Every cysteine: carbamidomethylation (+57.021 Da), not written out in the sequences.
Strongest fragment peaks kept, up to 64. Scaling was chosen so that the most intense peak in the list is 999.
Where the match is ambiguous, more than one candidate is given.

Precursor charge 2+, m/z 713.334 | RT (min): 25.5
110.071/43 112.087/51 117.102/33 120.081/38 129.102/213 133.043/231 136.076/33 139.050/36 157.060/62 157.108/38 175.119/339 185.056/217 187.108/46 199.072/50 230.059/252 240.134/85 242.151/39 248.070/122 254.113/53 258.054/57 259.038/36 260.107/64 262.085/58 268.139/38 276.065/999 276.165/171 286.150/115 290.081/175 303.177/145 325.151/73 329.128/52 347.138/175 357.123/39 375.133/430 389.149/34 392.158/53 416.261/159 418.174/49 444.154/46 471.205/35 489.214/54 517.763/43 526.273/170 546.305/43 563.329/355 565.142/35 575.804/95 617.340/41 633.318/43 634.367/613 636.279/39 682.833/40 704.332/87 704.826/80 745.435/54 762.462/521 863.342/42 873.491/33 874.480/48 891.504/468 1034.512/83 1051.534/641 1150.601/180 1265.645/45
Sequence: CDVCEKAFIQR
P(correct): 0.99
Elemental formula: C59H96N18O19S2 | Precursor neutral mass: 1424.653 Da | Order not shown by the fragments: none
Fragment assignments:
  112.087 imm(R-NH3)
  120.081 imm(F)
  133.043 a1
  157.108 y1-H2O
  175.119 y1
  242.151 internal IQ
  248.070 a2
  258.054 b2-H2O
  260.107 internal VC
  262.085 internal CE-CO
  276.065 b2
  286.150 y2-NH3
  290.081 internal CE
  303.177 y2
  347.138 a3
  357.123 b3-H2O
  375.133 b3
  389.149 internal VCE
  416.261 y3
  418.174 internal CEK
  489.214 internal CEKA
  517.763 y8-NH3++
  526.273 y8++
  546.305 y4-NH3
  563.329 y4
  575.804 y9++
  617.340 y5-NH3
  633.318 y10++
  634.367 y5
  704.332 parent-H2O++
  704.826 parent-NH3++
  745.435 y6-NH3
  762.462 y6
  863.342 b7
  873.491 y7-H2O
  874.480 y7-NH3
  891.504 y7
  1034.512 y8-NH3
  1051.534 y8
  1150.601 y9

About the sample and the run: Sample conditions: run type: standard. The spectra were recorded with HCD fragmentation. Origin: chemical peptide synthesis.